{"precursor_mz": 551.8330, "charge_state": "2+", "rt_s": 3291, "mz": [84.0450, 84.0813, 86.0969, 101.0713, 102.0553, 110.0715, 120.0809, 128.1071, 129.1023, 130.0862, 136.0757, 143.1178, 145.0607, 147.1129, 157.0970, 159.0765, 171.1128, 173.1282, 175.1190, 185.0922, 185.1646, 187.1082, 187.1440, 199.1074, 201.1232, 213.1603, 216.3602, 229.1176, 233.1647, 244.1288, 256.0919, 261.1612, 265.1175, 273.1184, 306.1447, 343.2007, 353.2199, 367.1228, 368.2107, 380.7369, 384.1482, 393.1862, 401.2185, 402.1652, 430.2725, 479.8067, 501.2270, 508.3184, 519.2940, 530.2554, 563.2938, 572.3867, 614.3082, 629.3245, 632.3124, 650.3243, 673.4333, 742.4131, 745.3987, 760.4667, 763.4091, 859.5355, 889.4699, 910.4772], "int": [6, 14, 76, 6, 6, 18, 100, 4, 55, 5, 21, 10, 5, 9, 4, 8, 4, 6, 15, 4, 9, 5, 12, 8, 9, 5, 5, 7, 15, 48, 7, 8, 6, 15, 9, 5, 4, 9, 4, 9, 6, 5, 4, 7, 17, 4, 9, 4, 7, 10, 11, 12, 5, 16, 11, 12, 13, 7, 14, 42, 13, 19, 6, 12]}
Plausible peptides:
1) SGVVSTGLKVR: confident, 99%
Formula: C47H87N15O15
Calculated mass: 1101.6506 Da
Share of listed intensity explained: 34%
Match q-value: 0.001
Protein match: Elongation factor 2 (Eef2, P58252)
Peaks accounted for:
m/z 84.0813: immonium K-17
m/z 86.0969: immonium L/I
m/z 145.0607: b2
m/z 175.1190: y1
m/z 244.1288: b3
m/z 343.2007: b4
m/z 380.7369: y7^2
m/z 430.2725: y8^2
m/z 479.8067: y9^2
m/z 508.3184: y10^2
m/z 572.3867: y5
m/z 673.4333: y6
m/z 760.4667: y7
m/z 859.5355: y8

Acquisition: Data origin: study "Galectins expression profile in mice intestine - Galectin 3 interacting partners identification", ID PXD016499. Organism: Mus musculus. Experimental condition: strain: C57BL/6; material: jejunum enterocytes. Protease: trypsin. Method used for fragmentation: HCD.